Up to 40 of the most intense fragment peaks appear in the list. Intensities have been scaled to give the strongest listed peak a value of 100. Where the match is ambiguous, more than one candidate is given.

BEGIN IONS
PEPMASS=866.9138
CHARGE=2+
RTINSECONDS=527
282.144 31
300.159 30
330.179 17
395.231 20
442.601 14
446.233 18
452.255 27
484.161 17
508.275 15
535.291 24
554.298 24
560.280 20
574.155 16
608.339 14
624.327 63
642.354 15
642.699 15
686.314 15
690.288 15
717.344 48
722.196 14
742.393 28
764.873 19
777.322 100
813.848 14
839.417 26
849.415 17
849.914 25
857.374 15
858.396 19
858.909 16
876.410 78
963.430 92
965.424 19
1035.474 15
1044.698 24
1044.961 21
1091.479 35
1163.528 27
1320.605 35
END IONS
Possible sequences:
#1 (+57.02)-EILGTAQSVGC(+57.02)NVDGR | 45%
#2 E(+57.02)ILGTAQSVGC(+57.02)NVDGR | 20%
The fragments leave the site open.
Neutral mass: 1731.813 Da
Fragment annotation, assuming the first: b2-H2O+ (282.144), b2+ (300.159), b3-H2O+ (395.231), y4+ (446.233), b4-H2O+ (452.255), y5+ (560.280), b6-H2O+ (624.327), b6+ (642.354), y14++ (717.344), y15-H2O++ (764.873), y7+ (777.322), b8-H2O+ (839.417), precursor-NH3++ (858.396), y8+ (876.410), y9+ (963.430), y10+ (1091.479), y13+ (1320.605)

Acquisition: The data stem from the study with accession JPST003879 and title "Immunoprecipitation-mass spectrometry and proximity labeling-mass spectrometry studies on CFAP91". The sample analysed here came from Mus musculus. Sample conditions: method: nanoLC-MS/MS, timsTOF Pro. The digestion used trypsin.